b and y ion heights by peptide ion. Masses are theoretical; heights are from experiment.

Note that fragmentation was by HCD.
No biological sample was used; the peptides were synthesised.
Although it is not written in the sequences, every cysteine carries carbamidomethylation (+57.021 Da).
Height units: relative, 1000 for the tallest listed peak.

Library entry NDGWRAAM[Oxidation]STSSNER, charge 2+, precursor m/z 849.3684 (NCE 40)
175.119:1000 [y1]|230.077:500 [b2]|287.099:265 [b3]|304.162:118 [y2]|418.204:118 [y3]|473.178:88 [b4]|505.237:177 [y4]|592.269:353 [y5]
629.279:235 [b5]|693.316:441 [y6]|700.316:88 [b6]|734.833:206 [y13^2]|771.353:118 [b7]|780.348:500 [y7]|927.384:29 [y8]|998.421:59 [y9]
1069.458:59 [y10]

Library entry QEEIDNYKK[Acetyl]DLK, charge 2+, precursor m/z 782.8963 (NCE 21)
147.113:220 [y1]|258.108:270 [b2]|260.197:1000 [y2]|375.224:60 [y3]|387.151:310 [b3]|475.769:130 [y7^2]|500.235:120 [b4]|533.282:60 [y8^2]
545.329:220 [y4]|589.824:60 [y9^2]|615.262:170 [b5]|653.302:70 [b10^2]|654.346:540 [y10^2]|673.424:190 [y5]|709.844:190 [b11^2]|718.867:230 [y11^2]
836.488:160 [y6]|950.531:380 [y7]|1065.557:560 [y8]|1178.642:330 [y9]|1305.596:500 [b10]|1307.684:250 [y10]|1418.680:120 [b11]

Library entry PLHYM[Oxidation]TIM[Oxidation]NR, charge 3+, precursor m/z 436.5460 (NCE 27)
175.119:60 [y1]|211.144:30 [b2]|218.602:20 [y3^2]|256.137:90 [b4^2]|275.144:70 [y4^2]|289.162:140 [y2]|325.668:30 [y5^2]|329.655:270 [b5^2]
348.203:270 [b3]|380.178:180 [b6^2]|399.186:10 [y6^2]|436.197:1000 [y3]|480.717:40 [y7^2]|511.266:170 [b4]|549.281:290 [y4]|605.789:180 [y9^2]
650.329:340 [y5]|658.302:110 [b5]|759.349:220 [b6]|797.364:40 [y6]|960.428:60 [y7]

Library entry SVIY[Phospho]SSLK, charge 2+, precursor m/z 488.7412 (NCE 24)
147.113:20 [y1]|187.108:320 [b2]|300.192:30 [b3]|395.691:380 [y6^2]|434.261:40 [y4]|445.225:50 [y7^2]|677.291:250 [y5]|790.375:1000 [y6]

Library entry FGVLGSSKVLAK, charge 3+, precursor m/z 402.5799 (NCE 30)
147.113:240 [y1]|205.097:530 [b2]|218.150:40 [y2]|279.702:50 [y5^2]|304.166:260 [b3]|323.218:40 [y6^2]|331.234:30 [y3]|366.734:110 [y7^2]
395.245:270 [y8^2]|417.250:60 [b4]|451.787:570 [y9^2]|474.271:40 [b5]|501.321:60 [y10^2]|529.832:170 [y11^2]|558.397:210 [y5]|645.429:230 [y6]
648.335:30 [b7]|732.461:240 [y7]|789.483:1000 [y8]|902.567:350 [y9]

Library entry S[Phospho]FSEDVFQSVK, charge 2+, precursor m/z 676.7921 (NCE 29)
147.113:490 [y1]|246.181:150 [y2]|315.074:270 [b2]|333.213:510 [y3]|402.106:120 [b3]|461.272:310 [y4]|608.340:880 [y5]|646.176:20 [b5]
707.409:510 [y6]|822.436:1000 [y7]|951.478:550 [y8]|1038.510:720 [y9]

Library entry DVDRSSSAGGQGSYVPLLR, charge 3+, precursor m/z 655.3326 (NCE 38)
175.119:210 [y1]|215.103:60 [b2]|249.674:130 [y4^2]|288.203:60 [y2]|401.287:70 [y3]|438.196:30 [b9^2]|466.707:20 [b10^2]|486.231:50 [b4]
498.340:1000 [y4]|530.736:10 [b11^2]|559.247:60 [b12^2]|573.263:30 [b5]|597.408:300 [y5]|660.295:50 [b6]|747.327:130 [b7]|760.472:270 [y6]
818.364:190 [b8]|847.504:160 [y7]|875.385:190 [b9]|904.525:390 [y8]|932.407:160 [b10]|1060.465:40 [b11]|1117.487:20 [b12]|1146.627:10 [y11]
1204.519:30 [b13]

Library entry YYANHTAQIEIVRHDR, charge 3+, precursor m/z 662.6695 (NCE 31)
175.119:448 [y1]|327.134:345 [b2]|398.171:138 [b3]|398.233:103 [y6^2]|583.325:69 [y9^2]|618.844:310 [y10^2]|669.368:689 [y11^2]|737.897:517 [y12^2]
794.919:517 [y13^2]|830.437:1000 [y14^2]|906.445:207 [b15^2]|911.969:103 [y15^2]

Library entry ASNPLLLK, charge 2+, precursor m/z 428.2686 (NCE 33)
147.113:240 [y1]|159.076:280 [b2]|260.197:260 [y2]|273.119:20 [b3]|292.213:200 [y5^2]|373.281:330 [y3]|486.365:130 [y4]|583.418:1000 [y5]
697.461:340 [y6]|784.493:190 [y7]

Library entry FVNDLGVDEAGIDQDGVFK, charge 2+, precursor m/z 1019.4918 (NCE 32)
147.113:130 [y1]|247.144:870 [b2]|294.181:470 [y2]|361.187:320 [b3]|393.250:40 [y3]|450.271:810 [y4]|476.214:960 [b4]|565.298:380 [y5]
589.298:90 [b5]|646.320:190 [b6]|647.302:50 [y12^2]|693.357:620 [y6]|745.388:90 [b7]|781.888:50 [y15^2]|808.384:710 [y7]|921.468:100 [y8]
978.489:840 [y9]|989.457:40 [b9]|1049.526:590 [y10]|1178.569:320 [y11]|1230.600:40 [b12]|1293.596:990 [y12]|1392.664:240 [y13]|1449.686:1000 [y14]
1562.770:140 [y15]|1677.797:80 [y16]

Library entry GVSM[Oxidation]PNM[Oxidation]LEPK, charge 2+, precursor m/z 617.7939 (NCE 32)
147.113:90 [y1]|157.097:30 [b2]|244.129:680 [b3]|244.166:520 [y2]|373.208:50 [y3]|391.165:250 [b4]|486.292:50 [y4]|496.233:120 [y8^2]
602.260:40 [b6]|633.328:50 [y5]|747.371:70 [y6]|844.423:1000 [y7]|991.459:200 [y8]

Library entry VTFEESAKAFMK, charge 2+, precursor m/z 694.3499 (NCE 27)
147.113:190 [y1]|201.123:220 [b2]|278.153:120 [y2]|425.222:90 [y3]|456.236:40 [y8^2]|477.234:70 [b4]|496.259:120 [y4]|520.758:80 [y9^2]
594.292:1000 [y10^2]|606.277:60 [b5]|621.297:30 [b11^2]|624.354:50 [y5]|644.816:710 [y11^2]|695.391:90 [y6]|782.423:260 [y7]|911.466:400 [y8]
963.478:90 [b9]|1040.508:360 [y9]|1110.547:100 [b10]|1187.577:450 [y10]|1241.587:80 [b11]|1288.624:40 [y11]

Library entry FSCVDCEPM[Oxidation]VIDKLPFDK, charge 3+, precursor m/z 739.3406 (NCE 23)
147.113:60 [y1]|235.108:220 [b2]|374.224:40 [y6^2]|395.138:190 [b3]|494.207:120 [b4]|506.261:90 [y4]|609.234:70 [b5]|619.345:20 [y5]
659.857:210 [y11^2]|724.379:50 [y12^2]|747.440:20 [y6]|804.394:290 [y13^2]|861.907:1000 [y14^2]|898.307:50 [b7]|911.442:710 [y15^2]|975.551:40 [y8]
991.457:520 [y16^2]|1034.973:240 [y17^2]|1035.454:250 [b17^2]